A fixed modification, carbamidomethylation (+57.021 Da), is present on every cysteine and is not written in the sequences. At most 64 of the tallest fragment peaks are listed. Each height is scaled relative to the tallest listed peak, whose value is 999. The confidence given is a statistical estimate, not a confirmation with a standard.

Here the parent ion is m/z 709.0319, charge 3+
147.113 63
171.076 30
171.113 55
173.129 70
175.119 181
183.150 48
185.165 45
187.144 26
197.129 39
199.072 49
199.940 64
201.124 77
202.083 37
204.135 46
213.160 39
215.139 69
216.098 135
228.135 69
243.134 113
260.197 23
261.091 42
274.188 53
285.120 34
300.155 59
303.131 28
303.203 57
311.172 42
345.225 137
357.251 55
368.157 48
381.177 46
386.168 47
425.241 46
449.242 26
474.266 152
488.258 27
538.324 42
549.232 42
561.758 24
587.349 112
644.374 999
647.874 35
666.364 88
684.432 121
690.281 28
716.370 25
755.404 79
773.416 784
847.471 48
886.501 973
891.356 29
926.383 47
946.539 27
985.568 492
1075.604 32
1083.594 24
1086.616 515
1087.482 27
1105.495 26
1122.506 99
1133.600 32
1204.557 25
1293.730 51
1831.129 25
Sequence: TNSTYSASNITVLEGLEAVR (0.99)
PTMs: none
Share of listed intensity explained: 80%
Bonds covered: 13 of 19
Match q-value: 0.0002
Ion assignments:
147.113 63 ?
171.076 30 ?
171.113 55 internal GL
173.129 70 internal TV-28
175.119 181 y1
183.150 48 ?
185.165 45 internal VL-28
187.144 26 internal IT-28
197.129 39 internal IT-18
199.072 49 b2-17
199.940 64 ?
201.124 77 internal TV
202.083 37 internal NS
204.135 46 ?
213.160 39 internal VL
215.139 69 internal IT
216.098 135 b2
228.135 69 internal NI
243.134 113 internal LE
260.197 23 ?
261.091 42 ?
274.188 53 y2
285.120 34 b3-18
300.155 59 internal LEG
303.131 28 b3
303.203 57 ?
311.172 42 ?
345.225 137 y3
357.251 55 ?
368.157 48 ?
381.177 46 ?
386.168 47 b4-18
425.241 46 ?
449.242 26 ?
474.266 152 y4
488.258 27 ?
538.324 42 ?
549.232 42 b5-18
561.758 24 ?
587.349 112 y5
644.374 999 y6
647.874 35 ?
666.364 88 ?
684.432 121 ?
690.281 28 ?
716.370 25 ?
755.404 79 y7-18
773.416 784 y7
847.471 48 ?
886.501 973 y8
891.356 29 ?
926.383 47 b9
946.539 27 ?
985.568 492 y9
1075.604 32 ?
1083.594 24 ?
1086.616 515 y10
1087.482 27 ?
1105.495 26 ?
1122.506 99 b11-18
1133.600 32 ?
1204.557 25 ?
1293.730 51 ?
1831.129 25 ?

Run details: Sample conditions: organism: Treponema phagedenis; material: cell pellet. Digestion protease: trypsin. The peptides were measured on Q Exactive.